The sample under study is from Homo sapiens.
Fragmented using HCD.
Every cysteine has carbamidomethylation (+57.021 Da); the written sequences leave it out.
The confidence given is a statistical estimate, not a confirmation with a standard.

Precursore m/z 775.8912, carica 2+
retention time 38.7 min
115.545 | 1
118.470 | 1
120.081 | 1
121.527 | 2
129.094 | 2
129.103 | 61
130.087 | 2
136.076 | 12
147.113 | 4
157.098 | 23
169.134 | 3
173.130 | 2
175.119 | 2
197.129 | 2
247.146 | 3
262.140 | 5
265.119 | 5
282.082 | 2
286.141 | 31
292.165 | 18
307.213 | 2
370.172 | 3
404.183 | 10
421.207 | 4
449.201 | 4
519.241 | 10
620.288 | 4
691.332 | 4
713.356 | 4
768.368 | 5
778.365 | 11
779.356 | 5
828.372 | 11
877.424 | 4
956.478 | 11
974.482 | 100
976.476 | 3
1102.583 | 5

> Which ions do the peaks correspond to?
* 147.113 = y1 +K
* 262.140 = y2 +D
* 519.241 = y5 +GAE
* 620.288 = y6 +T
* 691.332 = y7 +A
* 778.365 = y8 +S
* 877.424 = y9 +V
* 974.482 = y10 +P
* 1102.583 = y11 +K
* 157.098 = b2 +GV
* 286.141 = b3 +E
* 449.201 = b4 +Y
* 130.087 = y1-NH3
* 956.478 = y10-H2O
* 129.103 = a2
* 421.207 = a4
* 169.134 = int. PV-CO
* 197.129 = int. PV
* 292.165 = int. YK
* 136.076 = immonium Y

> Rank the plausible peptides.
GVEYKPVSATGAEDK, probability 99%